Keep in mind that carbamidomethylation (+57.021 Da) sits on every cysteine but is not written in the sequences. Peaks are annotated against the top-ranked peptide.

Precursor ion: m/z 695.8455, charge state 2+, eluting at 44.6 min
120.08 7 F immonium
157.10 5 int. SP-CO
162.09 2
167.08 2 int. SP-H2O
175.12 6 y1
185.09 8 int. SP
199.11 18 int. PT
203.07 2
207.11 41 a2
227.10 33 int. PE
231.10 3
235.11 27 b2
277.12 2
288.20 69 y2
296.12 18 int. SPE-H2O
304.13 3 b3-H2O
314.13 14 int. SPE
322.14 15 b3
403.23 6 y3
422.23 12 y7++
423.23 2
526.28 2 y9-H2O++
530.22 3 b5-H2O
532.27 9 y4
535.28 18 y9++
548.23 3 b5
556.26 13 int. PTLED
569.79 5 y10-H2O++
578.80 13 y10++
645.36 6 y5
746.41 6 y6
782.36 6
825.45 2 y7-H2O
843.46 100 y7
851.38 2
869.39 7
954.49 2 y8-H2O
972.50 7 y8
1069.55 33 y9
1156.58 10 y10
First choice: SFSPEPTLEDIR
Reliability: 99%
Modifications: none | Chemical formula: C61H95N15O22 | Calculated mass: 1389.6776 Da | Intensity explained: 95% | Bond coverage: 10 of 11 | Observed mass: 1389.676 Da

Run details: Organism: Homo sapiens. The experiment used HCD for fragmentation.